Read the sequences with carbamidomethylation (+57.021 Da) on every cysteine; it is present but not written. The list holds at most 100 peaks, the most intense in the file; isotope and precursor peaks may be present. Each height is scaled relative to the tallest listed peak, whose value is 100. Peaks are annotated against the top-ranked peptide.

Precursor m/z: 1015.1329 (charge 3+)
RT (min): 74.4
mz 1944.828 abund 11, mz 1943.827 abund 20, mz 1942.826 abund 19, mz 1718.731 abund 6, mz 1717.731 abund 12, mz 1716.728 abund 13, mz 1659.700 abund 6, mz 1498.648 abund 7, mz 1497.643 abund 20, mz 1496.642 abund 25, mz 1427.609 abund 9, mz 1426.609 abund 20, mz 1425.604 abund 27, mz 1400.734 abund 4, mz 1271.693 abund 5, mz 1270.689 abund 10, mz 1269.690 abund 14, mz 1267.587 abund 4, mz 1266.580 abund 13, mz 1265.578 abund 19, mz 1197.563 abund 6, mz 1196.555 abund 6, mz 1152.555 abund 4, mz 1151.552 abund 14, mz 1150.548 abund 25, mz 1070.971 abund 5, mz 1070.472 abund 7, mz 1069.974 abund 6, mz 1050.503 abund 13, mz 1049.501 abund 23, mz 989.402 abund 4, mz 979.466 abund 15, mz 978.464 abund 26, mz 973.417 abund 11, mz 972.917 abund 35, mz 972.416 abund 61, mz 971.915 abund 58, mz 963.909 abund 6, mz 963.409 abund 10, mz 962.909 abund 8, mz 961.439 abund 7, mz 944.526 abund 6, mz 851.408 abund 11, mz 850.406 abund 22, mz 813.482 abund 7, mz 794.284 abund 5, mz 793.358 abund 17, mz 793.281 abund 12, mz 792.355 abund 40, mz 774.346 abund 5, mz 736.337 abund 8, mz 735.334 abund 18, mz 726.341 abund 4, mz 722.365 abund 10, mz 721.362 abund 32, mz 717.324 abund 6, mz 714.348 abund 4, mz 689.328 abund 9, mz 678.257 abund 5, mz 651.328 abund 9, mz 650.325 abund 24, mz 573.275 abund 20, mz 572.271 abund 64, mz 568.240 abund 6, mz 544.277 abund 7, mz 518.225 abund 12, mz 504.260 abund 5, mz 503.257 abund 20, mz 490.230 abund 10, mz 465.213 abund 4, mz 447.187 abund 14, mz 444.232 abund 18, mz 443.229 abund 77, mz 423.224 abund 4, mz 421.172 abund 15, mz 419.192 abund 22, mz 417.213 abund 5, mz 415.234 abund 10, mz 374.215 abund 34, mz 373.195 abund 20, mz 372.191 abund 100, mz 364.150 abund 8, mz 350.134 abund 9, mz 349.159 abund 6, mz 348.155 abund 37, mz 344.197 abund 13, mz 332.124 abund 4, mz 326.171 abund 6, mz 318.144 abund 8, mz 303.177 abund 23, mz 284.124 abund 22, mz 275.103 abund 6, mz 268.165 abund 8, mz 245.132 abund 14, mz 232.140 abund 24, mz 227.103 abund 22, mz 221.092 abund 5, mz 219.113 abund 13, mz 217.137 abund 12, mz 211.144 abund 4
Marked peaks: y2 232.140, y3 303.177, y4 374.215, y5 503.257, y6 650.325, y7 721.362, y8 850.406, y9 978.464, y10 1049.501, y11 1150.548, y12 1265.578, y13 1425.604, y14 1496.642, y15 1659.700, y16 1716.728, y18 1942.826, y18^2+ 971.915, y20^2+ 1069.974, b3 372.191, b4 443.229, b5 572.271, b6 735.334, b7 792.355, y9-NH3 961.439, y18-H2O^2+ 962.909, b6-H2O 717.324, b7-H2O 774.346, a3 344.197, a4 415.234, a5 544.277, internal LP 211.144, internal FA 219.113, internal YG 221.092, internal PE 227.103, internal GLP 268.165, internal PEG 284.124, internal VPE 326.171, internal EYG-H2O 332.124, internal FAE 348.155, internal EYG 350.134, internal AEY 364.150, internal AFEA 419.192, internal AEYG 421.172, internal PVPE 423.224, internal PEGY 447.187, internal PEGYA 518.225, internal PEGYAC 678.257, internal FAE isotope 349.159, b3 isotope 373.195, b4 isotope 444.232, y5 isotope 504.260, b5 isotope 573.275, y6 isotope 651.328, y7 isotope 722.365, b6 isotope 736.337, b7 isotope 793.358, y8 isotope 851.408, y18-H2O^2+ isotope 963.409, y18-H2O^2+ 2nd isotope 963.909, y18^2+ isotope 972.416, y18^2+ 2nd isotope 972.917, y18^2+ 3rd isotope 973.417, y9 isotope 979.466, y10 isotope 1050.503, y20^2+ isotope 1070.472, y20^2+ 2nd isotope 1070.971, y11 isotope 1151.552, y11 2nd isotope 1152.555, y12 isotope 1266.580, y12 2nd isotope 1267.587, y13 isotope 1426.609, y13 2nd isotope 1427.609, y14 isotope 1497.643, y14 2nd isotope 1498.648, y16 isotope 1717.731, y16 2nd isotope 1718.731, y18 isotope 1943.827, y18 2nd isotope 1944.828
Call: [Gln->pyro-Glu]-QLFAEYGLPVPEGYACDTAQEAFEAAGR, probability 99%
Precursor error: +2.1 ppm; Intensity explained: 90%; Cleavages seen: 22 of 27; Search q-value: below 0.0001; Protein's organism: Aliivibrio salmonicida

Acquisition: The sample was obtained from Aliivibrio salmonicida LFI1238. Enzymatic digestion was performed using trypsin. Peptides were fragmented with HCD and the spectra were recorded on Q Exactive.